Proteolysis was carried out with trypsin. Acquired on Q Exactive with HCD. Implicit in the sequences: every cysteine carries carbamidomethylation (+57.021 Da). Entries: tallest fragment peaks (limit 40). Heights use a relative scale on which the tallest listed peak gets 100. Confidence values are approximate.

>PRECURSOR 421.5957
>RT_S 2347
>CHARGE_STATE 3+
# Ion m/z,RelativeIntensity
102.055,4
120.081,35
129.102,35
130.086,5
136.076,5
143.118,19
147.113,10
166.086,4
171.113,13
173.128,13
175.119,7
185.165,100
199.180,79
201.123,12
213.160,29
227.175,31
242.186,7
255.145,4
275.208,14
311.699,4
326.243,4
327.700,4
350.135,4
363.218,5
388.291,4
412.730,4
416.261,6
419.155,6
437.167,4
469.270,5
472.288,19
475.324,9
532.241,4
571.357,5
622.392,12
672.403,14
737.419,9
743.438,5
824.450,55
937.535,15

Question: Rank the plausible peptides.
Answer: LLVISDFSLKK (99%)

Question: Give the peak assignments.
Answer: 185.165 [LV-CO internal] | 199.180 [a2] | 824.450 [y7] | 120.081 [imm(F)] | 129.102 [y1-H2O] | 227.175 [b2] | 213.160 [LV internal] | 937.535 [y8] | 275.208 [y2] | 173.128 [IS-CO internal] | 622.392 [y5] | 201.123 [IS internal] | 147.113 [y1] | 737.419 [y6] | 475.324 [y4] | 242.186 [LK internal] | 130.086 [y1-NH3] | 469.270 [y8 2+] | 311.699 [y5 2+] | 437.167 [SDFS internal] | 388.291 [y3] | 412.730 [y7 2+] | 326.243 [b3] | 350.135 [SDF internal]

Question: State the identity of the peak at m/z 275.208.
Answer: The peak at m/z 275.208 comes from y2, that is, the last 2 residues (KK), charge 1+.

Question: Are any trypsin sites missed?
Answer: The count is 1, after K10.

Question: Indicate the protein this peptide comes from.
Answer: ATPase AAA-type core domain-containing protein (Cthe_2132, A3DHA8, Acetivibrio thermocellus), residues 214 to 224.